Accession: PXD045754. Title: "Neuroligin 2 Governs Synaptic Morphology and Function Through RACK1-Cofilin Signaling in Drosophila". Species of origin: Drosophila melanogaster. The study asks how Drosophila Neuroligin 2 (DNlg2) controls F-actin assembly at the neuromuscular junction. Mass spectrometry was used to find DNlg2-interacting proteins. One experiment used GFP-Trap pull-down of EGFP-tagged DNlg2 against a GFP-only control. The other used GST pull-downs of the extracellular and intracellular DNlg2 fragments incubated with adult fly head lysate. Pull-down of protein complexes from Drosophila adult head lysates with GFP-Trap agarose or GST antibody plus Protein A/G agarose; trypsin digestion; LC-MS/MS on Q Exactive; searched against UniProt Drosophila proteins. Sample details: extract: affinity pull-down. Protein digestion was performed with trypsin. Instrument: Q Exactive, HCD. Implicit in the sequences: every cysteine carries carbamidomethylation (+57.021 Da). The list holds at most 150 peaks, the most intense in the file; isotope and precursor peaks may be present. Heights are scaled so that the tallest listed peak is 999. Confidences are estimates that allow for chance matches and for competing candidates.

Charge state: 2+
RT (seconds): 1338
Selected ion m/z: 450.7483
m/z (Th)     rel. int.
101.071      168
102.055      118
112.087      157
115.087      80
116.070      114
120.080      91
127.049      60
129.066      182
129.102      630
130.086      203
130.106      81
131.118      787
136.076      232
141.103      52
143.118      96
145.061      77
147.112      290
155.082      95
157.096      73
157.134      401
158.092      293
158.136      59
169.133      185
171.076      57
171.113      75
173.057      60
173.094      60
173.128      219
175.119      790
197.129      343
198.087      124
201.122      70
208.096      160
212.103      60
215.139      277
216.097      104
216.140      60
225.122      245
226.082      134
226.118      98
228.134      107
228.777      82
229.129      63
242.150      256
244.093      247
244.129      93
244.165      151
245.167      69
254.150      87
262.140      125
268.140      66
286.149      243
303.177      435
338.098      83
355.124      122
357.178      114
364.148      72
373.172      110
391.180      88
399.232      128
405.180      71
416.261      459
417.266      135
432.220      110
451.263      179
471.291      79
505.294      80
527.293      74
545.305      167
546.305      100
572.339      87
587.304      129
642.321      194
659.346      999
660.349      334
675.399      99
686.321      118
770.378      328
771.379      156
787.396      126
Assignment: LQNELGAR, very strong, 99%
Theoretical neutral mass: 899.4825 Da
Mass error: -0.5 ppm
Intensity explained: 42%
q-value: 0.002
Neutral mass: 899.482 Da
Identified fragments: 175.119 (y1) | 303.177 (y3) | 416.261 (y4) | 545.305 (y5) | 659.346 (y6) | 242.150 (b2) | 158.092 (y1-NH3) | 229.129 (y2-NH3) | 286.149 (y3-NH3) | 399.232 (y4-NH3) | 527.293 (y5-H2O) | 642.321 (y6-NH3) | 770.378 (y7-NH3) | 225.122 (b2-NH3) | 357.178 (int(NEL)) | 101.071 (immonium Q) | 102.055 (immonium E) | 112.087 (immonium R-NH3) | 417.266 (y4 isotope) | 546.305 (y5 isotope) | 660.349 (y6 isotope) | 771.379 (y7-NH3 isotope)